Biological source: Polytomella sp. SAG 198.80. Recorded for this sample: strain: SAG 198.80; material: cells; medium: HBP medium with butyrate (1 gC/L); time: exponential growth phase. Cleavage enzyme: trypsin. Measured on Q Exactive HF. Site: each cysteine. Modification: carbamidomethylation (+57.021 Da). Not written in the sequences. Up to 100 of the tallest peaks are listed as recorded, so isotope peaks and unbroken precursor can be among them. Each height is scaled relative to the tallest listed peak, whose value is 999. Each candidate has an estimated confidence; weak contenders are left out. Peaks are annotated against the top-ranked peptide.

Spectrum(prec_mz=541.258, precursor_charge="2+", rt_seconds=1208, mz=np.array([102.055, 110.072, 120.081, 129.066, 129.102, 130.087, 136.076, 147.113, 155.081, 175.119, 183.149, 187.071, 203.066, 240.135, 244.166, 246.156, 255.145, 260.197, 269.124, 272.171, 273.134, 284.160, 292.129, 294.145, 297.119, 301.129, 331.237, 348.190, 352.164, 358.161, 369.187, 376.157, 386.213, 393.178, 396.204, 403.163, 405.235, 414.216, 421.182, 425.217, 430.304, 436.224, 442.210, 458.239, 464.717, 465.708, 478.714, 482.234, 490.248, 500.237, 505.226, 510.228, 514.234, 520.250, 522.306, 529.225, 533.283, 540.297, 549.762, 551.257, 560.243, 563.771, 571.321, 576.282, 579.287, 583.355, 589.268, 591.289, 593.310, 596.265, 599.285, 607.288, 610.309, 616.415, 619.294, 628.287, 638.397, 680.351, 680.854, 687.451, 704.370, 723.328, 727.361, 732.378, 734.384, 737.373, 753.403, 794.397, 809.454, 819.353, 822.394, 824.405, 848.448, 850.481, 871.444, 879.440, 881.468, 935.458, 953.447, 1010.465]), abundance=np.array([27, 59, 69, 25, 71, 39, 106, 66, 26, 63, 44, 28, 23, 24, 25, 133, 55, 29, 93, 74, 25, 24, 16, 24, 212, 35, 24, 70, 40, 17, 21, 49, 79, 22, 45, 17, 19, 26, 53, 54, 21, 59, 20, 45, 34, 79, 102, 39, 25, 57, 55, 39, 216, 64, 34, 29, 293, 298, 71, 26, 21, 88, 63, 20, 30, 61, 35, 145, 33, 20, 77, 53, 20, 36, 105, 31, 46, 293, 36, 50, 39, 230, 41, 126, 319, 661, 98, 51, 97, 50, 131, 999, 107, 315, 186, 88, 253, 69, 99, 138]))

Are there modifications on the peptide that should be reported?
None.

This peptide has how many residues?
Number of residues: 10.

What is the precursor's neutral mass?
The expression (m/z − 1.00728) × 2 evaluates to 1080.501 Da.

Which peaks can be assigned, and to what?
175.119: y1 +R, 272.171: y2 +P, 386.213: y3 +N, 533.283: y4 +F, 680.351: y5 +F, 737.373: y6 +G, 369.187: y6²⁺, 824.405: y7 +S, 953.447: y8 +E, 1010.465: y9 +G, 129.066: b2 +AG, 255.145: y2-NH3, 292.129: internal SGF, 352.164: internal GFF, 102.055: immonium E, 120.081: immonium F

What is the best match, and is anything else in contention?
AGESGFFNPR (firm)